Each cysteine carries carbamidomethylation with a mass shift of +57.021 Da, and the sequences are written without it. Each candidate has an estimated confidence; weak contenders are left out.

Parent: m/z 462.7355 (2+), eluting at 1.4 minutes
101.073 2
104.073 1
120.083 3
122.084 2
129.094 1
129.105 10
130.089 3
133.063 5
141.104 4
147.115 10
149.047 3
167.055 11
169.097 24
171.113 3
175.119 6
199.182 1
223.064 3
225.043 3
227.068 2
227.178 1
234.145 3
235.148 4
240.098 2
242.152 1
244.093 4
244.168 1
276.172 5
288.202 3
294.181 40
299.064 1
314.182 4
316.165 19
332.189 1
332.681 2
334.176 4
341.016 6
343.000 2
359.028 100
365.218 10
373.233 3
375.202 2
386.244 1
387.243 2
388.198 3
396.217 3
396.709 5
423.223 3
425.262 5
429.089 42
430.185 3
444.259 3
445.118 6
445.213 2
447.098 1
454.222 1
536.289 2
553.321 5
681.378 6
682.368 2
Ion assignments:
m/z 175.12: y1
m/z 227.07: b2-NH3
m/z 244.09: b2
m/z 288.20: y2
m/z 332.68: y5-NH3 2+
m/z 396.71: y6-NH3 2+
m/z 425.26: y3
m/z 454.22: prec-NH3 2+
m/z 536.29: y4-NH3
m/z 553.32: y4
m/z 681.38: y5
Peptide: DQQQHLR
ID confidence: 90%
Other contenders: -
Modifications: none | Theoretical neutral mass: 923.4573 Da | Mass error: -1.0 ppm | Share of listed intensity explained: 10% | Order not shown by the fragments: D1-Q2

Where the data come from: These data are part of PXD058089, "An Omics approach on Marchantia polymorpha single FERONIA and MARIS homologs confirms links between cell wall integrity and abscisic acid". Origin (species): Marchantia polymorpha. The sample: run type: fraction series; material: thallus with rhizoids; pooled conditions: Tak-1, Tak-2, Mpfer-1, Mpmri-1; extract: strong cation exchange fractionation; fraction: SCX fraction 6. The protein sample was treated with trypsin for digestion. Note that the data were acquired on Q Exactive Plus with HCD fragmentation.